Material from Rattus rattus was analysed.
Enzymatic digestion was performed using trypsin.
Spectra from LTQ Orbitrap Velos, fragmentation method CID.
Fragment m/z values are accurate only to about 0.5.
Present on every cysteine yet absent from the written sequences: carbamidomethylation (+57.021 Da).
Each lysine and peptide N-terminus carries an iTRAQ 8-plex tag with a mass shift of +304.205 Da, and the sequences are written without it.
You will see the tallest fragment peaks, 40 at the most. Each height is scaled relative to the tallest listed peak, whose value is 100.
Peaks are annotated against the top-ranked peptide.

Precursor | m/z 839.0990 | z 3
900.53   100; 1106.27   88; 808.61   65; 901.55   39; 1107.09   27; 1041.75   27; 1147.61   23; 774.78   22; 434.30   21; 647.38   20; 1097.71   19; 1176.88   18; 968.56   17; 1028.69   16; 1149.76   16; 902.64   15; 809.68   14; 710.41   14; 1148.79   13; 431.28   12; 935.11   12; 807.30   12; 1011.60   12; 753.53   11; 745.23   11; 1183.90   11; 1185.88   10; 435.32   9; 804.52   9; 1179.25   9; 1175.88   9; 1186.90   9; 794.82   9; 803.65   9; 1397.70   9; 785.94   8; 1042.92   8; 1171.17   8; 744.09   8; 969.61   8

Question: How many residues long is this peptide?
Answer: Its length is 16 residues.

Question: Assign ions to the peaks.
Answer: [(431.28, "y3"), (647.38, "y5"), (900.53, "y8"), (1028.69, "y9"), (774.78, "y11^2"), (1041.75, "y15^2"), (434.30, "b1"), (710.41, "b3"), (968.56, "b5"), (808.61, "b8^2"), (935.11, "b11^2"), (1171.17, "b15^2"), (901.55, "y8 M+1")]

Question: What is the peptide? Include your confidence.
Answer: EFEEESKQPGVSEQQR
Match confidence: secure, 99%

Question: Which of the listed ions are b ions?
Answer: b1, b3, b5, b8, b11 and b15.